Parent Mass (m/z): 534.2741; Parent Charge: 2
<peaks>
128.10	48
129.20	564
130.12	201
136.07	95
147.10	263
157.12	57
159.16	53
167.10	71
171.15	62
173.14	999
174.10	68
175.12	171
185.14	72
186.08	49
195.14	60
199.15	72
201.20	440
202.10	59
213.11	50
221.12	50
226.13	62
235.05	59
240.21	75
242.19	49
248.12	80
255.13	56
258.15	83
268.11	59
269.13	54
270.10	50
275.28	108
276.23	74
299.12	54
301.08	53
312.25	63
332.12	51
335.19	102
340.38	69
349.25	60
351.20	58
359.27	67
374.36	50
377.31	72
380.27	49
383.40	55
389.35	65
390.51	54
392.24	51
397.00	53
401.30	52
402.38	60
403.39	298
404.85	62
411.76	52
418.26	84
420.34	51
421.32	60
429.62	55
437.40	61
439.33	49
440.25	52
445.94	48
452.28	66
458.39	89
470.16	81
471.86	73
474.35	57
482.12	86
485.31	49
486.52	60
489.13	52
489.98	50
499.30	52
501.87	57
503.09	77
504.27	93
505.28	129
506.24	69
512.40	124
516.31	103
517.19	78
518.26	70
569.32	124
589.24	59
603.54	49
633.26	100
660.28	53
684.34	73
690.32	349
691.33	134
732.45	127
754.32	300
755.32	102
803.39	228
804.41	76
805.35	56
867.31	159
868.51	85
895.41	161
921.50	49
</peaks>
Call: SLLGQSM[Oxidation]STK 0.99
Elemental formula: C43H78N12O17S | Precursor error: +0.7 ppm | Bonds covered: 6 of 9 | Protein: Trafficking protein particle complex subunit 9 (Trappc9, Q3U0M1) | Measured neutral mass: 1066.534 Da
Peak assignments: 173.14 = a2; 129.20 = y1-H2O; 201.20 = b2; 754.32 = y7; 147.10 = y1; 803.39 = b8-NH3; 867.31 = y8; 569.32 = y5 or b6-NH3; 755.32 = y7 isotope; 335.19 = y3; 868.51 = y8 isotope; 248.12 = y2; 804.41 = b8-NH3 isotope; 499.30 = b5; 921.50 = b9

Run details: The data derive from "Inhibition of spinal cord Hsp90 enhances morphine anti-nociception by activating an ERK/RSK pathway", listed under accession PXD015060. Sampled organism(s): Mus musculus. Recorded for this sample: material: spinal cord lysate; extract: SDS-PAGE gel slice, in-gel trypsin digest. Which instrument? Orbitrap Fusion Lumos. The fragment scans are low resolution (about ±0.5 m/z).